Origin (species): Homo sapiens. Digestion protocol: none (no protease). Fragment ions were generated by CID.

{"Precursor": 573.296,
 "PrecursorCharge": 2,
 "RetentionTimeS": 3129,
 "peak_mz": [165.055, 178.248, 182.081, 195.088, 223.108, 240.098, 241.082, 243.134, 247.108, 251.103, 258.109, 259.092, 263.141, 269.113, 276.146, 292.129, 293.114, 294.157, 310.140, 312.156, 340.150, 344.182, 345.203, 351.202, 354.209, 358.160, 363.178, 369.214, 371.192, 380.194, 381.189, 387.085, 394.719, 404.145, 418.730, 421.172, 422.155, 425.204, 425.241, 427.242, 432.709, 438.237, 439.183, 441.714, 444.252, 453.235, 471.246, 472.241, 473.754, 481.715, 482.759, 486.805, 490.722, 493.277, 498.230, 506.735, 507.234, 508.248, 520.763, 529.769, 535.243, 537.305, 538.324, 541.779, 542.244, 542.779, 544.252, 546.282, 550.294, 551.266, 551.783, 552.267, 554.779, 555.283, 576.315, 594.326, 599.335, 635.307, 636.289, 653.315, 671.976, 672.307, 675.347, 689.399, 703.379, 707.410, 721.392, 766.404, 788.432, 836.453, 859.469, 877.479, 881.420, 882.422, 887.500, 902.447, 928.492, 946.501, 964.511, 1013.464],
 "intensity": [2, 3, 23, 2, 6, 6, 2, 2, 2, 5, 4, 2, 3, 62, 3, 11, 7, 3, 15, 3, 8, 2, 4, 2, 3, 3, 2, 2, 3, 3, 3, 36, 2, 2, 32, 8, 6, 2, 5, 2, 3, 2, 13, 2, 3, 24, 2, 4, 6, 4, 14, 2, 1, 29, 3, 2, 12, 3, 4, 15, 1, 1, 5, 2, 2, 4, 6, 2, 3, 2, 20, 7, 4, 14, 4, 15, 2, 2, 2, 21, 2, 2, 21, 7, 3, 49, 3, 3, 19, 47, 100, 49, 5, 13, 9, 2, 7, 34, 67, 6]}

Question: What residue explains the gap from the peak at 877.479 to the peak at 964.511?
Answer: A gap of 87.032 fits serine (S), residue mass 87.032.

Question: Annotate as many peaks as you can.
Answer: y1 = 182.08; y2 = 269.11; y4 = 425.20; y6 = 675.35; y7 = 788.43; y7²⁺ = 394.72; y8 = 887.50; y8²⁺ = 444.25; b2 = 259.09; b3 = 358.16; b4 = 471.25; b6 = 721.39; b8 = 877.48; b9 = 964.51; b9²⁺ = 482.76; y2-H2O = 251.10; y5-H2O = 544.25; b2-H2O = 241.08; b3-H2O = 340.15; b4-H2O = 453.24; b6-H2O = 703.38; b8-H2O = 859.47; b9-H2O = 946.50; b9-H2O²⁺ = 473.75; internal-HG = 195.09; internal-HGV = 294.16; internal-HGVS = 381.19

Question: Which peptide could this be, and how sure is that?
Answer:
#1 EEVLIHGVSY [0.95]
Likely interfering peptide: HEIITLEQY, charge 2, m/z 573.30; its peaks: y2 = 310.14; b3 = 380.19; y3 = 439.18; b4 = 493.28; y4 = 552.27; b5 = 594.33; y5 = 653.32; b6 = 707.41; y6 = 766.40; b7 = 836.45